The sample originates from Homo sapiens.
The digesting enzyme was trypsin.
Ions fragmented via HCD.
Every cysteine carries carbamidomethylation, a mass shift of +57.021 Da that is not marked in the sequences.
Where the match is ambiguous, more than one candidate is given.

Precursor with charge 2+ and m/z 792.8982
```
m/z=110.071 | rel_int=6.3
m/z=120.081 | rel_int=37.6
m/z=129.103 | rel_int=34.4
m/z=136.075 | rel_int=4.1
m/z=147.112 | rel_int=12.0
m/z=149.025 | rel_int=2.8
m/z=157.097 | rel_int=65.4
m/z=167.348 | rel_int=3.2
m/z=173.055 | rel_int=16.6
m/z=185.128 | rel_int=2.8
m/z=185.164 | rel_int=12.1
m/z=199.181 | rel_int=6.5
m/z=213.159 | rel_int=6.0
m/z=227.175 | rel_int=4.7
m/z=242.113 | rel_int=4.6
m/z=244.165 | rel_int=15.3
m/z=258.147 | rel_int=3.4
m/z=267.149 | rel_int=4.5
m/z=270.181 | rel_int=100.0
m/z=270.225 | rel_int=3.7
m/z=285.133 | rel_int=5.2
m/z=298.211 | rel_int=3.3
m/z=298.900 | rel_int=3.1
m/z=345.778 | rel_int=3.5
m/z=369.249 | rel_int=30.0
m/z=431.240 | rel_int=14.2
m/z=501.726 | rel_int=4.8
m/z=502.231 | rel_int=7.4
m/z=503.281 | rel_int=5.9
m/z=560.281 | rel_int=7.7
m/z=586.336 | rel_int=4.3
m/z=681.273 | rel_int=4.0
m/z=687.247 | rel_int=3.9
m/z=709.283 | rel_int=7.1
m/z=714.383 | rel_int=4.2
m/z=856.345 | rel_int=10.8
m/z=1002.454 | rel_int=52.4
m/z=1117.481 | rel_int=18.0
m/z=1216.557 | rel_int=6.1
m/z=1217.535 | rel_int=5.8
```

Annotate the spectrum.
147.11 [y1] | 431.24 [y3] | 560.28 [y4] | 1002.45 [y8] | 501.73 [y8++] | 1117.48 [y9] | 1216.56 [y10] | 157.10 [b1] | 270.18 [b2] | 369.25 [b3] | 129.10 [a1] | 185.16 [internal LV-CO] | 213.16 [internal LV] | 285.13 [internal HF] | 709.28 [internal PETDEH] | 110.07 [imm. H] | 120.08 [imm. F]

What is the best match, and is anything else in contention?
#1 [Carbamyl]-LLVVDPETDEHFK (0.99)

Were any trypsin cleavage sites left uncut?
None present.